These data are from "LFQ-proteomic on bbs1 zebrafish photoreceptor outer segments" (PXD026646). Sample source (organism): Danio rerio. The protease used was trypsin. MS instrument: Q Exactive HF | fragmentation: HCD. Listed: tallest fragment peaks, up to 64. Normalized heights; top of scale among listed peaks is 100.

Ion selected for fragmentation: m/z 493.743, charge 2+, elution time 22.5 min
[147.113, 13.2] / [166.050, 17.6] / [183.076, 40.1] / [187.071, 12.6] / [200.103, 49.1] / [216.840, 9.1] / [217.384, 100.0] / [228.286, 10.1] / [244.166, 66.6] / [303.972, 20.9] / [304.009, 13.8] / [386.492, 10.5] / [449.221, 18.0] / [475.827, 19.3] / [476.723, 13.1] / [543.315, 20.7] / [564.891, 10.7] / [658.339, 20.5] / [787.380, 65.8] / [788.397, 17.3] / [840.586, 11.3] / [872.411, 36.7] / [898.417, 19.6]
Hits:
1. AQEDGELPK, near certain
Mods: none
Monoisotopic mass: 985.4716 Da
Share of listed intensity explained: 53%
Cleavages seen: 5 of 8
Protein: Retinal guanylyl cyclase 2 isoform X1 (gc2, A0AC58FXA4)
Taxon: Danio rerio
Observed mass: 985.471 Da
Fragment annotation: 147.113 [y1 +K], 244.166 [y2 +P], 543.315 [y5 +GEL], 658.339 [y6 +D], 787.380 [y7 +E], 200.103 [b2 +AQ], 898.417 [y8-NH3], 449.221 [y8-H2O++], 183.076 [b2-NH3], 187.071 [internal-GE]